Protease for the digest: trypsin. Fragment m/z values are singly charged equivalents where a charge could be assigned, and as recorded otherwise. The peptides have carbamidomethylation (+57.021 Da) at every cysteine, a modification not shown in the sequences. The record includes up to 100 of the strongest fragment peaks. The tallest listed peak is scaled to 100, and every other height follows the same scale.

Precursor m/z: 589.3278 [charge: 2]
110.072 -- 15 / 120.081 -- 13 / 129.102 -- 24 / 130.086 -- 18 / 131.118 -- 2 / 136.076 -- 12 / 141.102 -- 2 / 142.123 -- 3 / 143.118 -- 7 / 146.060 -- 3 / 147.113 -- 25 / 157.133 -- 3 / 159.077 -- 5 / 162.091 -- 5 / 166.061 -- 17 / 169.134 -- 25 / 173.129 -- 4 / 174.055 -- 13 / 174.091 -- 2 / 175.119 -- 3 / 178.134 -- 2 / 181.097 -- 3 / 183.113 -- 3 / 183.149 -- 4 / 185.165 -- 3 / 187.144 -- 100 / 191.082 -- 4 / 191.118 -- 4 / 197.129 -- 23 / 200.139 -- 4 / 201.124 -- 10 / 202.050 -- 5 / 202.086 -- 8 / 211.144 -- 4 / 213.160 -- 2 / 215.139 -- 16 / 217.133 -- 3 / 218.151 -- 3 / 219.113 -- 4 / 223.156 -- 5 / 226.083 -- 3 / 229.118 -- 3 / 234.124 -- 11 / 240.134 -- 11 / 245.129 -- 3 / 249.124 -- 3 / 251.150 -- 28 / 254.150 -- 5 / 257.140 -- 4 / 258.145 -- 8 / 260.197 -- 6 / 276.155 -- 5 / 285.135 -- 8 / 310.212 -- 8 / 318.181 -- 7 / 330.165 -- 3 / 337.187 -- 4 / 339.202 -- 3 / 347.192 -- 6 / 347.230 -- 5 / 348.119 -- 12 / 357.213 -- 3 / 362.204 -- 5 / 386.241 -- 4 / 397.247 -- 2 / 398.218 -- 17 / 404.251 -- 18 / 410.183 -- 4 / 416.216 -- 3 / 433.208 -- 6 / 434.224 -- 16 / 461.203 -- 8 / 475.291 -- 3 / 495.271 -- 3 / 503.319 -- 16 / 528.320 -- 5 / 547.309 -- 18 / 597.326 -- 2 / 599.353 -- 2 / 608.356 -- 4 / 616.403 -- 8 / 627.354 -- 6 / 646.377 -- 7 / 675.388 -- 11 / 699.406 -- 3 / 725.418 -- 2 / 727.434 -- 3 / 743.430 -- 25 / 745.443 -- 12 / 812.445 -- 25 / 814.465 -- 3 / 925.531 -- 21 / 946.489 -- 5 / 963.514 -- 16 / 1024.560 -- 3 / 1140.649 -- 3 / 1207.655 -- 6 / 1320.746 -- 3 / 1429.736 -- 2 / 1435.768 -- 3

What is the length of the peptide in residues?
10 residues.

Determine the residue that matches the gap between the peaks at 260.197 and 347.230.
The difference is 87.033, which corresponds to serine (S), residue mass 87.032.

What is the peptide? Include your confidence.
TLW[Dioxidation]EIVGSLK
Conf.: 0.90

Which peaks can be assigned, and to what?
187.14 a(2); 147.11 y(1); 129.10 y(1)-H2O; 197.13 b(2)-H2O; 130.09 y(1)-NH3; 404.25 y(4); 215.14 b(2); 503.32 y(5); 963.51 y(8); 745.44 y(7); 240.13 internal GSL-H2O; 616.40 y(6); 258.15 internal GSL; 461.20 internal LW[Dioxidation]E; 260.20 y(2); 433.21 b(3); 347.23 y(3); 946.49 y(8)-NH3; 386.24 y(4)-H2O; 357.21 internal IVGS; 727.43 y(7)-H2O

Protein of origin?
SFRICE_012868 (SFRICE_012868, A0A2H1X0K5, Spodoptera frugiperda), residues 19 to 28 (not unique: other genes encoding it, 1).

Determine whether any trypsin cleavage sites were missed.
Zero missed sites.